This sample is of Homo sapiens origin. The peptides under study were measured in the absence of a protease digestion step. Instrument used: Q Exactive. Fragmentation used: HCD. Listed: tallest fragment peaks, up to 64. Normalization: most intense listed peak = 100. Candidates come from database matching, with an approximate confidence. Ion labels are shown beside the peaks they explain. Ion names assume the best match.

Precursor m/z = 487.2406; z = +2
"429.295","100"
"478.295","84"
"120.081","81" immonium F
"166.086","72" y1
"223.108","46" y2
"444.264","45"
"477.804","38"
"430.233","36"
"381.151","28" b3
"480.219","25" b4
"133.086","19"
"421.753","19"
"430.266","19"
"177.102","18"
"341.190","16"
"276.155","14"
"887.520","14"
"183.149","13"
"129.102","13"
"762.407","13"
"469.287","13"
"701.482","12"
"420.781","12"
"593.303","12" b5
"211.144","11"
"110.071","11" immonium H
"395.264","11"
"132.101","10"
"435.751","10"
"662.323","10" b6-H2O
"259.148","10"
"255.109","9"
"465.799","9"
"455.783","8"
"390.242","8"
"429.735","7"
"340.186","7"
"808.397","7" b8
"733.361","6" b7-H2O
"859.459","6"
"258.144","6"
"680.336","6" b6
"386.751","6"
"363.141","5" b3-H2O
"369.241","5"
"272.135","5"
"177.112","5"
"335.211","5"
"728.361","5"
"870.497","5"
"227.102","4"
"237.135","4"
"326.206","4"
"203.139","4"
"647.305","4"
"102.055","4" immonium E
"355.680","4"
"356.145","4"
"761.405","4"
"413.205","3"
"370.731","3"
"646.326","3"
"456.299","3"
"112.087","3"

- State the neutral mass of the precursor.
  Multiplying (m/z − 1.00728) by 2 gives a neutral mass of 972.467 Da.

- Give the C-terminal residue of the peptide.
  F, that is, phenylalanine.

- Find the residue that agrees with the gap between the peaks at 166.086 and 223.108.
  The step is 57.022; glycine (G) has residue mass 57.021 and matches it.

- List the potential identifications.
  * NEHVLSAGF, probability 0.99

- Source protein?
  Serine/threonine-protein phosphatase 6 regulatory ankyrin repeat subunit C (ANKRD52, Q8NB46), residues 406 to 414.

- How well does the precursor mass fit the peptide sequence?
  The calculated m/z equals 487.2405; accordingly, the error equals +0.2 ppm.

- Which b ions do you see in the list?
  b3, b4, b5, b6 and b8.